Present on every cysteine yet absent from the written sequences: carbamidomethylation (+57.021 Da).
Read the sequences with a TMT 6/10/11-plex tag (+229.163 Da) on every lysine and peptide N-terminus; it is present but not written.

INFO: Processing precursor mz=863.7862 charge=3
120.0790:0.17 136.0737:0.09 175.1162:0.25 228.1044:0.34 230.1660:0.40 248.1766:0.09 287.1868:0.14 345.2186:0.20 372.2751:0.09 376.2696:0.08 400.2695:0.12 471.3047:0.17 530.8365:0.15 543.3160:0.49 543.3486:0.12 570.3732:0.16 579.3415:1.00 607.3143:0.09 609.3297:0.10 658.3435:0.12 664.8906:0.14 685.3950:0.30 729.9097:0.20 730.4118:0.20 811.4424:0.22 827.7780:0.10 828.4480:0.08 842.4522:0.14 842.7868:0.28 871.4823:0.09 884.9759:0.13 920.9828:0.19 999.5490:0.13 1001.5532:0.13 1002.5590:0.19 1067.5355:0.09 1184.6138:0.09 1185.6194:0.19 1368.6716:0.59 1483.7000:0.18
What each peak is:
175.1162 y1+ +R
607.3143 y5+
287.1868 b1+ +G
400.2695 b2+ +I
471.3047 b3+ +A
570.3732 b4+ +V
685.3950 b5+ +D
579.3415 b7++ +KN[Deamidated]
729.9097 b10++ +GLM
811.4424 b11++ +Y
884.9759 b12++ +F
543.3160 y5-CH4SO+
658.3435 y6-CH4SO+
1067.5355 y9-CH4SO+
1368.6716 y12-CH4SO+
1483.7000 y13-CH4SO+
372.2751 a2+
842.4522 precursor-CH4SO+++
120.0790 imm F
136.0737 imm Y
230.1660 intact tag
730.4118 b10++ isotope
842.7868 precursor-CH4SO+++ isotope
Best match: GIAVDKN[Deamidated]GLMYFVDATM[Oxidation]IR
Reliability: high
Modified residues: deamidation on N7 and oxidation on M17; Molecular formula: C110[13C]8H191N25[15N]2O33S2; Calculated mass: 2588.3748 Da; Cleavages seen: 11 of 18; Stretches of unproven order: K6-N7, G8-M10, V13-D14, A15-I18

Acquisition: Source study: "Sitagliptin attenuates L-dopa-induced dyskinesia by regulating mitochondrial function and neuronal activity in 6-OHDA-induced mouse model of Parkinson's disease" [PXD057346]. The sample under study is from Mus musculus. The sample: run type: fraction series; material: striatum; mixed conditions: vehicle + L-dopa and sitagliptin + L-dopa; fraction: fraction 11. Enzyme used for proteolysis: trypsin. The measurements used Orbitrap Exploris 240 as the mass spectrometer and HCD for fragmentation.